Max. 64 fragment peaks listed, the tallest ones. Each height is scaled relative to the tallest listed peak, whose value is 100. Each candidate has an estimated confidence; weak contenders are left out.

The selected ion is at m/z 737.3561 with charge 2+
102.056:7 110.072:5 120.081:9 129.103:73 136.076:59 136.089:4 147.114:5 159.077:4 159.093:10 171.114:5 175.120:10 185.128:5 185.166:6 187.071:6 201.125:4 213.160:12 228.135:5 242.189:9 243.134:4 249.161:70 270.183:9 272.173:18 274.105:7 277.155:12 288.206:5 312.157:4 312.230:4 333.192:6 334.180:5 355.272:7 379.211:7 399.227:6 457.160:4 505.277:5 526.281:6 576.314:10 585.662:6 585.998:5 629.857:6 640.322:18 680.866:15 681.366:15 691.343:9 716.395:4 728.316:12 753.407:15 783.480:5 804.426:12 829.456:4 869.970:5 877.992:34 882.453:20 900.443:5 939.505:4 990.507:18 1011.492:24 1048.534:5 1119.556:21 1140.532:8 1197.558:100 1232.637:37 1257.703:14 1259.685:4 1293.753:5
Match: YIGEEEINFFGR
Confidence: very strong
Molecular formula: C68H96N16O21
Monoisotopic mass: 1472.6936 Da
Cleavages seen: 9 of 11
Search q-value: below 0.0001
From protein: DUF8196 domain-containing protein (SAMN02745219_01599, A0A1M6FYQ0)
Position in protein: 161-172
Annotation: y1 (175.12) | y3 (379.21) | y4 (526.28) | y5 (640.32) | y6 (753.41) | y7 (882.45) | y8 (1011.49) | y9 (1140.53) | y10 (1197.56) | b2 (277.16) | b3 (334.18) | a2 (249.16) | internal GE-28 (159.08) | internal IG (171.11) | internal GE (187.07) | internal IN (228.14) | internal EI (243.13) | immonium E (102.06) | immonium F (120.08) | immonium Y (136.08)

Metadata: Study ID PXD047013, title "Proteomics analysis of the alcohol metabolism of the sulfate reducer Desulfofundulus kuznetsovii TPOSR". Source organism: Desulfofundulus sp. TPOSR. Sample conditions: strain: TPOSR (DSM 110707); genome: GCF_011393055.1; material: cells; treatment: lactate (20 mM) as electron donor; time: mid-exponential phase. Proteins were proteolysed with trypsin. MS2 spectra: HCD, acquired on Orbitrap Exploris 480.